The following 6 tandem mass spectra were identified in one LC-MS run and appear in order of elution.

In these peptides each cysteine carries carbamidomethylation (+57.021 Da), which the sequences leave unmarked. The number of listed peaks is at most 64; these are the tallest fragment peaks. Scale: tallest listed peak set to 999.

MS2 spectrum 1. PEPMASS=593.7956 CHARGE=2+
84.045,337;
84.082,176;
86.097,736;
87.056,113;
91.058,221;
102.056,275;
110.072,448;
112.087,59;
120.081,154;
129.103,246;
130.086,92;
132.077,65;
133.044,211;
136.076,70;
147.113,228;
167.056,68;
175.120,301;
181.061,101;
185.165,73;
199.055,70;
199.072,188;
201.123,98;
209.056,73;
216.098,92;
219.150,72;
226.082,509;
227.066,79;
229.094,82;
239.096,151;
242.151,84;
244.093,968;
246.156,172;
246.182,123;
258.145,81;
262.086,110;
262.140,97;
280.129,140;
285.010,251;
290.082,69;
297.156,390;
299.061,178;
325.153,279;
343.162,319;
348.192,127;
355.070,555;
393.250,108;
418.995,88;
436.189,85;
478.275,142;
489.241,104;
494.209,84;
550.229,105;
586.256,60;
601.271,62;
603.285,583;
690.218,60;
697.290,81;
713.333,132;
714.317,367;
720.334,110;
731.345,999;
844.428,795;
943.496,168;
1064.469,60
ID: ENVIQNNEAR
Confidence in the match: 0.99
Calculated monoisotopic mass: 1185.5738 Da; Measured neutral mass: 1185.577 Da
Fragment annotation: y1 +R 175.12 | y2 +A 246.16 | y4 +NE 489.24 | y5 +N 603.29 | y6 +Q 731.35 | y7 +I 844.43 | y8 +V 943.50 | b2 +EN 244.09 | b3 +V 343.16 | y5-NH3 586.26 | y6-H2O 713.33 | y6-NH3 714.32 | b2-H2O 226.08 | b2-NH3 227.07 | b3-H2O 325.15 | a1 102.06 | a2 216.10 | internal NN 229.09 | internal IQ 242.15 | imm. E-H2O 84.05 | imm. L/I 86.10 | imm. N 87.06 | imm. R-NH3 112.09
Probable co-eluting peptide: CECMHNTEGLNCEK, 3+, precursor 594.56. Ions: y1 147.11 | b2 290.08 | y3 436.19 | y4 550.23 | y6 720.33 | y9 1064.47

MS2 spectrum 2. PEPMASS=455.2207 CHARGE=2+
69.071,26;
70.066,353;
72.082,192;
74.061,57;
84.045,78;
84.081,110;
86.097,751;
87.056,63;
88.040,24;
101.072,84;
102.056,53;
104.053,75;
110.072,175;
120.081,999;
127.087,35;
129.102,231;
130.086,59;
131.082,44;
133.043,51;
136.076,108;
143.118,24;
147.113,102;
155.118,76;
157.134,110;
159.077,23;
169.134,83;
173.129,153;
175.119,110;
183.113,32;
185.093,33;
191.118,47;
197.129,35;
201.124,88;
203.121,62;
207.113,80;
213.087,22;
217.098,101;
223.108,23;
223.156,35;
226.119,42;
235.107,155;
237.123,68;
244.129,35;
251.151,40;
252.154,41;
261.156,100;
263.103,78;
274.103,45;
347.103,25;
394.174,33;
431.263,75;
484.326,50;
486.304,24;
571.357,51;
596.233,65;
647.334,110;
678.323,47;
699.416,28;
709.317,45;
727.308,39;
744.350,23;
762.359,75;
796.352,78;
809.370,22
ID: FDSEGLNK
Confidence in the match: 0.99
Calculated monoisotopic mass: 908.4240 Da; Measured neutral mass: 908.427 Da
Fragment annotation: y1 +K 147.11 | y2 +N 261.16 | y4 +GL 431.26 | y6 +SE 647.33 | y7 +D 762.36 | b2 +FD 263.10 | y1-H2O 129.10 | y1-NH3 130.09 | y2-NH3 244.13 | y7-H2O 744.35 | a2 235.11 | internal SEG 274.10 | imm. E-H2O 84.05 | imm. K-NH3 84.08 | imm. L/I 86.10 | imm. N 87.06 | imm. D 88.04 | imm. E 102.06 | imm. F 120.08

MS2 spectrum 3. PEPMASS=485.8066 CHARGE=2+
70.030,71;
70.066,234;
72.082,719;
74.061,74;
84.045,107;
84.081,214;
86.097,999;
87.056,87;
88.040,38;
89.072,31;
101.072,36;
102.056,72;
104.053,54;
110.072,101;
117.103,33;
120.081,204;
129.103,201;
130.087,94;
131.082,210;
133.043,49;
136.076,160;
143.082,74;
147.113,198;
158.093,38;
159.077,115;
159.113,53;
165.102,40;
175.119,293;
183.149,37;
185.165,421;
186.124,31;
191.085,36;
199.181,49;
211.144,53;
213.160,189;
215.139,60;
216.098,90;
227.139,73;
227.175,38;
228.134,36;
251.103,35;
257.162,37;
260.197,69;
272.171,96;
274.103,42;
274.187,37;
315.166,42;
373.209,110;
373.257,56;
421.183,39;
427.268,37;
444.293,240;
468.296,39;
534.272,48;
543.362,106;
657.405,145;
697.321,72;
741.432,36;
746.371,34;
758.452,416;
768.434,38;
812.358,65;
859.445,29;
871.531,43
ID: VLTNVAVVR
Confidence in the match: 0.99
Calculated monoisotopic mass: 969.5971 Da; Measured neutral mass: 969.599 Da
Fragment annotation: y1 +R 175.12 | y2 +V 274.19 | y3 +V 373.26 | y4 +A 444.29 | y5 +V 543.36 | y6 +N 657.41 | y7 +T 758.45 | y8 +L 871.53 | b2 +VL 213.16 | y1-NH3 158.09 | y2-NH3 257.16 | y4-NH3 427.27 | y7-NH3 741.43 | a2 185.17 | internal LT 215.14 | internal TN 216.10 | internal TNV 315.17 | imm. V 72.08 | imm. T 74.06 | imm. L/I 86.10 | imm. N 87.06

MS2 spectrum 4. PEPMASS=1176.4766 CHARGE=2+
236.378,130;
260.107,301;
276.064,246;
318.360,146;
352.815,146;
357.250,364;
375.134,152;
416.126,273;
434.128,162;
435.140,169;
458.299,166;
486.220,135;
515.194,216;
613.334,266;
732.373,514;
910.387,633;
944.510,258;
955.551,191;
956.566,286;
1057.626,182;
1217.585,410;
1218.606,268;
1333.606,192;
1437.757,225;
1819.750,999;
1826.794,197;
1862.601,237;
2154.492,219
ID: VCDGTPDCDDGADEINCTPIK
Confidence in the match: 0.90
Calculated monoisotopic mass: 2350.9352 Da; Measured neutral mass: 2350.939 Da
Fragment annotation: y3 +PIK 357.25 | y4 +T 458.30 | y6 +NC 732.37 | y11 1217.59 | y16 1819.75 | y16++ 910.39 | b2 +VC 260.11 | b3 +D 375.13 | b5-H2O 515.19 | internal CD 276.06

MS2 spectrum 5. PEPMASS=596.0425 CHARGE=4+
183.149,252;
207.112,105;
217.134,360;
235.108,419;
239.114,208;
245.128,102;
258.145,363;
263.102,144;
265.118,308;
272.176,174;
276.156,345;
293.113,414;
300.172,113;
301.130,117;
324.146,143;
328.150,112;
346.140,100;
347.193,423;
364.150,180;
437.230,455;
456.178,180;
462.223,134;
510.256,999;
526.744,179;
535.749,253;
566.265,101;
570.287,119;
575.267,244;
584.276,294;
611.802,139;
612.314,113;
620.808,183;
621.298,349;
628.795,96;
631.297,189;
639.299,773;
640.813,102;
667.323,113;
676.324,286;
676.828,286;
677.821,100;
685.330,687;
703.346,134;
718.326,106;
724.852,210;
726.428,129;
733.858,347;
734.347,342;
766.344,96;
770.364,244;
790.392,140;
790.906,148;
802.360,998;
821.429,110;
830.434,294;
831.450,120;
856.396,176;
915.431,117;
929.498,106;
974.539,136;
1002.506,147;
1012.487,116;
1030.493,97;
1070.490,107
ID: LWHTTSIYHTEPIYEYAEK
Confidence in the match: 0.99
Calculated monoisotopic mass: 2380.1376 Da; Measured neutral mass: 2380.141 Da
Fragment annotation: y2 +EK 276.16 | y3 +A 347.19 | y4 +Y 510.26 | y5 +E 639.30 | y6 +Y 802.36 | b2 +LW 300.17 | b3 +H 437.23 | b8 1002.51 | b9++ +H 570.29 | b10++ +T 620.81 | b11++ +E 685.33 | b12++ +P 733.86 | b13++ +I 790.39 | y2-H2O 258.15 | b7-H2O 821.43 | b10-H2O++ 611.80 | b11-H2O++ 676.32 | b12-H2O++ 724.85 | a2 272.18 | internal YA-CO 207.11 | internal YA 235.11 | internal HT 239.11 | internal YE-CO 265.12 | internal YE 293.11 | internal YH 301.13 | internal WH 324.15 | internal TEP 328.15 | internal EYA-H2O 346.14 | internal EYA 364.15 | internal YEY 456.18 | b11-H2O++ M+1 676.83

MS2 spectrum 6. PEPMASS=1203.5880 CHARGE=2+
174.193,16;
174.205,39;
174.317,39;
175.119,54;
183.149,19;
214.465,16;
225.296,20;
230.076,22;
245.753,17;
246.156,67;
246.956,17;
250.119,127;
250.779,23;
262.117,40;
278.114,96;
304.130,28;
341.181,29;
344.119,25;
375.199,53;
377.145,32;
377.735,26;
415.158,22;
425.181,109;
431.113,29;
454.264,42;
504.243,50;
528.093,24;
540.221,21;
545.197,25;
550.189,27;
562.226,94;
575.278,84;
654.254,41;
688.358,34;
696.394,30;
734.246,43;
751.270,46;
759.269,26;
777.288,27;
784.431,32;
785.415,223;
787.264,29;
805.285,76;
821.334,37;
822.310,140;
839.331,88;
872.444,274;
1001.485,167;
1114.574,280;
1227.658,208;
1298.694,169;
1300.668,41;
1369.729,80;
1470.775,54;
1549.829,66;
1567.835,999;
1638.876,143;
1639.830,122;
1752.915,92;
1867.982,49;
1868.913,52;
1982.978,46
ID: NYFNDNAPTAALLESPIAEEAR
Confidence in the match: 0.99
Calculated monoisotopic mass: 2405.1499 Da; Measured neutral mass: 2405.161 Da
Fragment annotation: y1 +R 175.12 | y2 +A 246.16 | y3 +E 375.20 | y4 +E 504.24 | y5 +A 575.28 | y6 +I 688.36 | y7 +P 785.42 | y8 +S 872.44 | y9 +E 1001.49 | y10 +L 1114.57 | y11 +L 1227.66 | y12 +A 1298.69 | y13 +A 1369.73 | y14 +T 1470.78 | y15 +P 1567.84 | y16 +A 1638.88 | y17 +N 1752.92 | b2 +NY 278.11 | b3 +F 425.18 | b5 +ND 654.25 | b7 +NA 839.33 | y15-H2O 1549.83 | b6-NH3 751.27 | b7-NH3 822.31 | a2 250.12 | internal ND 230.08 | internal FN 262.12 | internal APTA 341.18 | internal NDN 344.12 | internal FND 377.15 | internal NDNA 415.16 | internal PTAAL 454.26

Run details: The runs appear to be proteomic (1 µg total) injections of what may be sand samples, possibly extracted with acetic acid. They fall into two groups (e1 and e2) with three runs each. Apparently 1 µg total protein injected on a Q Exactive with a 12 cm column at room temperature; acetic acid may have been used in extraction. Enzyme: trypsin. The data were collected using HCD fragmentation.